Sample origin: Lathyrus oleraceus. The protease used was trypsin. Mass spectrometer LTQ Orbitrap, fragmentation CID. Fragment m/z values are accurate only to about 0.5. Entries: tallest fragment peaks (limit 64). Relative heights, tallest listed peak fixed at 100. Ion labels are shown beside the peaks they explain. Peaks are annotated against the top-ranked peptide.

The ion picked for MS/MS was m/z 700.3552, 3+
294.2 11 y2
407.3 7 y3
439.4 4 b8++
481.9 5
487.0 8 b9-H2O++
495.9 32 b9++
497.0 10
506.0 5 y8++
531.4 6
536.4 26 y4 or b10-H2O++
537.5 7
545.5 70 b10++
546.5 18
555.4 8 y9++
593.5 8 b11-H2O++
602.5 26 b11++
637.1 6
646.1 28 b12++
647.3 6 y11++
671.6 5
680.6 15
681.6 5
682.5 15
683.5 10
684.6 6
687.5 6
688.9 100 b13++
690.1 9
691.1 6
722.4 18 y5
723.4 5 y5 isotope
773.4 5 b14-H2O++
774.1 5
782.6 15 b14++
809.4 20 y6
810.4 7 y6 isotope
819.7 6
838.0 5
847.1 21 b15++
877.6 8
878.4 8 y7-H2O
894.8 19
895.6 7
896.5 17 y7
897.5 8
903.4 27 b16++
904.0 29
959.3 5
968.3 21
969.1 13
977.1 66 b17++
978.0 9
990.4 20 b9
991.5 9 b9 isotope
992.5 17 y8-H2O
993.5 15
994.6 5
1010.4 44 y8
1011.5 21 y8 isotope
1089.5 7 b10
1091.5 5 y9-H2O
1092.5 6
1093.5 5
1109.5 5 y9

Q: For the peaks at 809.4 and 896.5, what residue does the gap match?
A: The gap equals 87.1 and corresponds to serine (S), which has a residue mass of 87.0.

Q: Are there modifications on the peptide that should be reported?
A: Negative.

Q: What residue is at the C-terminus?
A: K (lysine).

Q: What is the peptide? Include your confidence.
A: GFTDKQEALVNSSWELFK, probability 0.99

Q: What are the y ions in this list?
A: y2, y3, y5, y6, y7, y8, y9 and y11.